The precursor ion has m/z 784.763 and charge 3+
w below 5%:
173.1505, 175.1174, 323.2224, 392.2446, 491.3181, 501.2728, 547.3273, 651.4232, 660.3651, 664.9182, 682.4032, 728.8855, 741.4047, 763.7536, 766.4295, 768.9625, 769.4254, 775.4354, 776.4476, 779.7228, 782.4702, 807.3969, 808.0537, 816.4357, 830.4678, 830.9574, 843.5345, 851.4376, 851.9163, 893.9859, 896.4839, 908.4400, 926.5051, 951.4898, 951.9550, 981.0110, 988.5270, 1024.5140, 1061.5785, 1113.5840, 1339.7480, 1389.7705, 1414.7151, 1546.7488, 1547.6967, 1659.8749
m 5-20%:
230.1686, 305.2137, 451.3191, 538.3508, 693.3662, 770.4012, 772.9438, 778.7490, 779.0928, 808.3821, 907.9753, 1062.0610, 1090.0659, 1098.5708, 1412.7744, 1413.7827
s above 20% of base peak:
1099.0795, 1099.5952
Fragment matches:
mz,ion
451.3191,y1
538.3508,y2
651.4232,y3
782.4702,y4
664.9182,y6 2+
772.9438,y8 2+
830.4678,y9 2+
981.0110,y12 2+
392.2446,b1
491.3181,b2
693.3662,b4
728.8855,b8 2+
851.4376,b10 2+
907.9753,b11 2+
951.4898,b12 2+
779.0928,prec-NH3 3+
305.2137,cleaved tag
ID: (tmtpro)-SVSDDSEK(tmtpro)NMISK(tmtpro) 0.99
Modifications: a TMTpro tag on the N-terminus, a TMTpro tag on K8 and a TMTpro tag on K13 | Monoisotopic mass: 2351.2824 Da | Explained intensity: 20% | Cleavages seen: 10 of 12 | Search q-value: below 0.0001 | Neutral mass: 2351.267 Da

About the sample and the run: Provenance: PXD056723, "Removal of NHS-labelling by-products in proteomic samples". Organisms in this study: Homo sapiens and Bos taurus. The study develops a post-labelling treatment to reverse over-labelling of serine, threonine and tyrosine residues by NHS-ester isobaric (TMT) reagents, aiming to improve identification and quantitation. A BSA/casein digest was treated with methanol, ammonium hydroxide, hydroxylamine or methylamine, and TMTpro-labelled Expi293 human cell peptides were quenched with Tris, hydroxylamine or methylamine, then pooled and phospho-enriched to test compatibility with phosphopeptides. The sample: strain: Expi293; material: cell line tryptic peptides; treatment: Tris quench. Enzyme used for proteolysis: trypsin. MS instrument: Orbitrap Ascend | fragmentation: HCD.